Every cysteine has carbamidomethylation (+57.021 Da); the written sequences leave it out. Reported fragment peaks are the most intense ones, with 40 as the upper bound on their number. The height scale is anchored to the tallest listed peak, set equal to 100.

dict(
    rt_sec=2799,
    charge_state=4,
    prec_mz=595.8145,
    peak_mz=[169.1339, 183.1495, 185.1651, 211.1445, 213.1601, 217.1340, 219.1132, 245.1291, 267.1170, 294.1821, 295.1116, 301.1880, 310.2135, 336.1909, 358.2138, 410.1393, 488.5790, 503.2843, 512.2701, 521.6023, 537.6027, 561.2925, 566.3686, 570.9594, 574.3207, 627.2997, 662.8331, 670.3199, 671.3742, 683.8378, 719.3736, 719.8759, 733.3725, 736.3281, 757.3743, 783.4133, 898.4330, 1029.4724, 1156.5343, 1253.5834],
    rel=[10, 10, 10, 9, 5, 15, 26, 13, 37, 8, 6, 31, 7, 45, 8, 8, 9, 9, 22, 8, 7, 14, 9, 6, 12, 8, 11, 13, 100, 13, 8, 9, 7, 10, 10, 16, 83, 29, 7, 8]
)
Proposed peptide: FPLVADLFHDDKDPVPATTPGK (prob. 90%)
Modifications: none; Molecular formula: C110H166N26O33; Theoretical neutral mass: 2379.2111 Da; Cleavages seen: 8 of 21; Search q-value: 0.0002; Species: Homo sapiens; Residues whose order the peaks leave open: F1-P2, V4-D13, P20-K22
Interpreted peaks:
y3: 301.1880
y5: 503.2843
y6: 574.3207
y7: 671.3742
y7 2+: 336.1909
b2: 245.1291
b3: 358.2138
b13 2+: 757.3743
b14 3+: 537.6027
a2: 217.1340
internal PVP: 294.1821
internal PLV: 310.2135

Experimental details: Species of origin: Homo sapiens. Experimental condition: strain: HEK-293T; material: cells; genotype: Flag empty vector; treatment: anti-Flag immunoprecipitation; time: 48 h after transfection; extract: Flag M2-agarose pull-down, SDS-PAGE. Enzymatic digestion was performed using trypsin. Tandem mass spectra were obtained on Orbitrap Fusion Lumos by means of HCD fragmentation.